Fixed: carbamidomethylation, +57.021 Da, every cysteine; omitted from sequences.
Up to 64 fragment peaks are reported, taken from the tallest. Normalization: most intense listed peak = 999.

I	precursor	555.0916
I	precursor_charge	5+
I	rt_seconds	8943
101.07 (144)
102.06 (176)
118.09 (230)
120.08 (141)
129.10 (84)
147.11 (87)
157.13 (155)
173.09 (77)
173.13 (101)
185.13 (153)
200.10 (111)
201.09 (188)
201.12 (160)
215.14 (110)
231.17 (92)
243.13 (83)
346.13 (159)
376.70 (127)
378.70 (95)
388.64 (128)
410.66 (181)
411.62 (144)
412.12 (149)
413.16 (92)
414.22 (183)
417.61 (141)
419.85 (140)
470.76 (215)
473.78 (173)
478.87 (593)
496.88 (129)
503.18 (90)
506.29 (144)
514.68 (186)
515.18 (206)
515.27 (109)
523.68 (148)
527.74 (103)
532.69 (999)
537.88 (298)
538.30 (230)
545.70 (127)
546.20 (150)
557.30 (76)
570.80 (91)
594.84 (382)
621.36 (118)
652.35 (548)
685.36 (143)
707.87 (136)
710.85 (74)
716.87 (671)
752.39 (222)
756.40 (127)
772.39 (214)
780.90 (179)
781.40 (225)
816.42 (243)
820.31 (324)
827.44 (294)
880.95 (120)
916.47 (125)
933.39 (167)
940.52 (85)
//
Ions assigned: 147.11 [y1 +K], 473.78 [y8(2+)], 538.30 [y9(2+) +E], 594.84 [y10(2+) +L], 652.35 [y11(2+) +D], 716.87 [y12(2+) +E], 780.90 [y13(2+) +Q], 816.42 [y14(2+) +A], 880.95 [y15(2+) +E], 916.47 [y16(2+) +A], 201.12 [b2 +SL], 557.30 [b5 +REA], 685.36 [b6 +Q], 756.40 [b7 +A], 378.70 [b7(2+)], 827.44 [b8 +A], 414.22 [b8(2+)], 940.52 [b9 +L], 470.76 [b9(2+)], 506.29 [b10(2+) +A], 570.80 [b11(2+) +E], 129.10 [y1-18], 707.87 [y12-18(2+)], 772.39 [y13-17(2+)], 173.13 [a2], 101.07 [imm Q], 102.06 [imm E], 781.40 [y13(2+) iso1]
Match: SLREAQAALAEAQEDLESERVARTK (confident, 99%)
Modifications: none | Elemental formula: C114H195N37O43 | Calculated monoisotopic mass: 2770.4209 Da | Error: +0.2 ppm | Matched intensity: 45% | Cleavages seen: 15 of 24 | Source protein: Myosin-14 (MYH14, Q7Z406) | Species: Homo sapiens | Observed mass: 2770.422 Da | Order not shown by the fragments: S1-L2, R3-A5, S18-T24

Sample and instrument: In terms of species, the sample is from Homo sapiens. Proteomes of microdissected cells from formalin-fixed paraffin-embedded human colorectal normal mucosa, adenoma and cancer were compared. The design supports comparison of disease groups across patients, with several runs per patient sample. Recorded for this sample: material: colorectal tissue, microdissected cells (FFPE); clinical group: adenoma. The proteins underwent trypsin digestion. Precursors were fragmented using HCD.